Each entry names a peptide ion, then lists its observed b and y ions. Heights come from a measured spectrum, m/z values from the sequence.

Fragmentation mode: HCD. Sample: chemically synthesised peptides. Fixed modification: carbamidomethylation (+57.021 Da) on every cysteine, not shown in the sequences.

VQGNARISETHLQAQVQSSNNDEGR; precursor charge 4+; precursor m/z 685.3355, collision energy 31
175.119 5 y1
228.134 16 b2
232.140 9 y2
361.183 18 y3
476.210 13 y4
502.599 4 b14+++
545.285 27 b15+++
590.253 21 y5
597.305 8 b11++
653.847 21 b12++
717.876 25 b13++
753.395 41 b14++
817.424 100 b15++
837.736 4 y23+++
866.958 43 b16++
878.360 54 y8
930.987 13 b17++
1006.418 12 y9
1105.487 4 y10

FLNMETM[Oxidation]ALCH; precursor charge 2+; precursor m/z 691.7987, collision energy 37
156.077 73 y1
261.160 57 b2
316.107 100 y2
374.659 2 y6++
375.203 44 b3
429.191 31 y3
439.181 1 y7++
500.229 32 y4
506.243 2 b4
618.265 2 y10++
635.286 1 b5
647.264 12 y5
748.312 27 y6
877.354 13 y7
1008.395 7 y8
1122.438 7 y9

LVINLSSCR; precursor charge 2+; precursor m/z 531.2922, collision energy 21
175.119 1 y1
213.160 68 b2
326.244 16 b3
335.150 2 y2
422.182 14 y3
425.216 54 y7++
440.287 16 b4
474.750 2 y8++
509.214 57 y4
553.371 16 b5
622.298 24 y5
640.403 4 b6
736.341 57 y6
849.425 100 y7
948.493 5 y8

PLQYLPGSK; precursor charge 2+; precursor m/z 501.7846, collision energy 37
147.113 25 y1
211.144 29 b2
234.145 12 y2
291.166 6 y3
339.203 13 b3
388.219 100 y4
501.303 16 y5
502.266 17 b4
664.366 11 y6
792.425 8 y7
905.509 7 y8

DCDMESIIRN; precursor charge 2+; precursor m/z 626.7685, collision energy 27
133.061 70 y1
276.065 60 b2
289.162 53 y2
391.092 100 b3
402.246 49 y3
431.726 2 y7++
515.330 22 y4
522.132 14 b4
560.742 4 b9++
569.255 5 y9++
602.362 84 y5
651.175 11 b5
731.405 77 y6
738.207 4 b6
851.291 3 b7
862.445 45 y7
964.375 2 b8
977.472 82 y8
1120.476 5 b9

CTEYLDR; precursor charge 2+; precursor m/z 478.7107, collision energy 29
175.119 28 y1
262.086 24 b2
283.650 1 y4++
290.146 21 y2
391.128 11 b3
398.695 1 y6++
403.230 35 y3
554.192 2 b4
566.293 72 y4
695.336 100 y5
782.303 1 b6
796.384 35 y6

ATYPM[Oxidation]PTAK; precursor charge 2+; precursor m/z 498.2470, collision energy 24
147.113 3 y1
173.092 13 b2
218.150 1 y2
282.147 1 y5++
330.673 20 y6++
336.155 2 b3
412.205 62 y7++
416.250 6 y4
462.728 2 y8++
563.286 3 y5
660.339 100 y6
677.296 1 b6
823.402 29 y7
924.450 1 y8